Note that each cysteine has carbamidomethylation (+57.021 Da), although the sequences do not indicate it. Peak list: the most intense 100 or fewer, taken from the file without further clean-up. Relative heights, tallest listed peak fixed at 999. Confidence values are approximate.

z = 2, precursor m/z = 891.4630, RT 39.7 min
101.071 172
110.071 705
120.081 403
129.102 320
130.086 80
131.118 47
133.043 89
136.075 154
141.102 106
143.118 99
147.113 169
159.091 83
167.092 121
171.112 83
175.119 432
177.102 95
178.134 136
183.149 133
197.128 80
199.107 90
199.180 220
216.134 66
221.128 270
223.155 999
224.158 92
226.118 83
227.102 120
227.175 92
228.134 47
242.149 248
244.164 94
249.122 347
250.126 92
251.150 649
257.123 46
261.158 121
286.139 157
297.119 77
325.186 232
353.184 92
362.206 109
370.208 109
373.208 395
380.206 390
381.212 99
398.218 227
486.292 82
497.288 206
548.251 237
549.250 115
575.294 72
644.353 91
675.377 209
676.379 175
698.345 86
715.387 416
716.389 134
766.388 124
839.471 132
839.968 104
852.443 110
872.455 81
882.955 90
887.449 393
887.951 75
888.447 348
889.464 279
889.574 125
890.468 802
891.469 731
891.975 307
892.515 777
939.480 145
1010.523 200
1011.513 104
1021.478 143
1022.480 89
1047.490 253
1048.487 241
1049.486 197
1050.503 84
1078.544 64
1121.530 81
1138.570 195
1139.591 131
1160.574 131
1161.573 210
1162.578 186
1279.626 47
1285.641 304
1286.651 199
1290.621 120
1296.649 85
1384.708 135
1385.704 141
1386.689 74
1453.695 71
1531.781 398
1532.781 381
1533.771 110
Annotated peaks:
ion	m/z
y1 +R	175.119
y6	715.387
y7 +H	852.443
y8 +S	939.480
y9 +A	1010.523
y10 +Q	1138.570
y11 +F	1285.641
y12 +V	1384.708
y13 +F	1531.781
y13 2+	766.388
b2 +HI	251.150
b3 +F	398.218
b4 +V	497.288
b5 +F	644.353
y10-NH3	1121.530
b3-H2O	380.206
b9-NH3	1050.503
a2	223.155
prec-NH3 2+	882.955
prec 2+	891.469
internal IF	261.158
immonium Q	101.071
immonium H	110.071
immonium F	120.081
immonium W	159.091
a2 isotope	224.158
b3-H2O isotope	381.212
y6 isotope	716.389
prec 2+ isotope	891.975
y11 isotope	1286.651
y12 isotope	1385.704
y13 isotope	1532.781
y13 2nd isotope	1533.771
Candidate: HIFVFQASHPLSWGR, probability 99%
Explained intensity: 45%; Cleavages seen: 9 of 14; Protein match: Phosphatidylserine synthase 1 (PTDSS1, P48651); Protein positions: 309-323; Taxon: Homo sapiens; Order not fixed by the main ion series: H1-I2, P10-G14

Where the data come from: Organism of origin: Homo sapiens. Experimental condition: run type: fraction series; strain: MHCC97H; material: cells; health: hepatocellular carcinoma; method: Q Exactive, data-dependent LC-MS/MS. Fragmented by HCD.